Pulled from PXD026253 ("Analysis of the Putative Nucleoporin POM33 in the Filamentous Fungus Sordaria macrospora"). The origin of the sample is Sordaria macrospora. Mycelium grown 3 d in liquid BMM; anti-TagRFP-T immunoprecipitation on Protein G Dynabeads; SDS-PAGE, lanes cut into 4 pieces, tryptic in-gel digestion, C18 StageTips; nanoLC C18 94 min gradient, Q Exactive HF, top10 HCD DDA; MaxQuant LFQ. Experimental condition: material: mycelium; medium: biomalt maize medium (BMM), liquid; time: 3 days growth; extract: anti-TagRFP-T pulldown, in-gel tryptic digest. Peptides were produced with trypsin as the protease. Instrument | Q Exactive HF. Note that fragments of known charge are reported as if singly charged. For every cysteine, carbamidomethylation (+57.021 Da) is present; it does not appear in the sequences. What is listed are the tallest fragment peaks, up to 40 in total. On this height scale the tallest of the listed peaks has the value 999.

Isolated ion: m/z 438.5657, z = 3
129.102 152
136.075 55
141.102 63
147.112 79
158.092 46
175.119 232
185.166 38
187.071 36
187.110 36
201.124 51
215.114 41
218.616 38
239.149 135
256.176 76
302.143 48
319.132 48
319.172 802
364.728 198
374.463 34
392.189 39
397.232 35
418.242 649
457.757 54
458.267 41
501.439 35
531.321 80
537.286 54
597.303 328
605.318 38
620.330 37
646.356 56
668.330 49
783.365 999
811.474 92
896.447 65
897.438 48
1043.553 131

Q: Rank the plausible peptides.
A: VRPEDADLVSGR 99%

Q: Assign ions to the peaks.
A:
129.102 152 unknown
136.075 55 unknown
141.102 63 unknown
147.112 79 unknown
158.092 46 y1-NH3
175.119 232 y1
185.166 38 unknown
187.071 36 int DA
187.110 36 int VS
201.124 51 unknown
215.114 41 y2-NH3
218.616 38 unknown
239.149 135 b2-NH3
256.176 76 b2
302.143 48 y3-NH3
319.132 48 unknown
319.172 802 y3
364.728 198 unknown
374.463 34 unknown
392.189 39 b7 2+
397.232 35 unknown
418.242 649 y4
457.757 54 unknown
458.267 41 unknown
501.439 35 unknown
531.321 80 y5
537.286 54 unknown
597.303 328 b5
605.318 38 unknown
620.330 37 unknown
646.356 56 y6
668.330 49 b6
783.365 999 b7
811.474 92 unknown
896.447 65 b8
897.438 48 unknown
1043.553 131 unknown

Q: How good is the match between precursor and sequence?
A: theoretical_mz=438.5651; error=+1.3 ppm.

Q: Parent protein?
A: Amino acid permease/ SLC12A domain-containing protein (SMACR_09323, A0A8S8ZNY9), residues 467 to 478.

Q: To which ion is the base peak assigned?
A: The peak at m/z 783.365 belongs to b7, i.e. the first 7 residues (VRPEDAD), charge 1+.